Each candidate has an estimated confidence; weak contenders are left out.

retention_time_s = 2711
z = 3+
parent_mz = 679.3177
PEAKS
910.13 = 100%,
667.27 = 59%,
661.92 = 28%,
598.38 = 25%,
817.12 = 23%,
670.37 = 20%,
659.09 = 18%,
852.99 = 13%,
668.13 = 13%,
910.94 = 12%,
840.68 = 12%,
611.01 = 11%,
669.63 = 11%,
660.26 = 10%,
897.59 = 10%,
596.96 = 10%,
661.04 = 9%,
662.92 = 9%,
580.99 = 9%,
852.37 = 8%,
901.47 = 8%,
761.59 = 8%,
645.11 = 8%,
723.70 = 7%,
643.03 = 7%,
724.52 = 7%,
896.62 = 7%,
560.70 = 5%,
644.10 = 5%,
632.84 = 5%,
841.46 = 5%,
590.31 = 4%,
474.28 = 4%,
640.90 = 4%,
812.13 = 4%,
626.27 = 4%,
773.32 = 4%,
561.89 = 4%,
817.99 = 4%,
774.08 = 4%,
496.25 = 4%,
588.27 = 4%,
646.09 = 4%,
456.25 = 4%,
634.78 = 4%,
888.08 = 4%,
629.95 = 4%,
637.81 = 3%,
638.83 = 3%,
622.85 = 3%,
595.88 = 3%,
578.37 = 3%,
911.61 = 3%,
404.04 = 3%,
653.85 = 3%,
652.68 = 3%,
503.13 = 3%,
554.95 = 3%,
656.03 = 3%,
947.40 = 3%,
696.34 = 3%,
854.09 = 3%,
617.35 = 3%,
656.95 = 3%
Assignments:
947.40  y8+
611.01  y11++
667.27  y12++
817.12  y15++
852.37  y16++
910.13  y17++
404.04  b4+
Possible identities:
#1 GC(+57.02)DASVLLDASPENPHPEK [highly likely, 90%]
Chemical formula: C85H134N24O32S; Intensity explained: 35%; Bond coverage: 6 of 18; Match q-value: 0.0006

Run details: The digest was prepared with trypsin. Acquired with CID fragmentation. Fragment masses are of low resolution, good to about 0.5 m/z.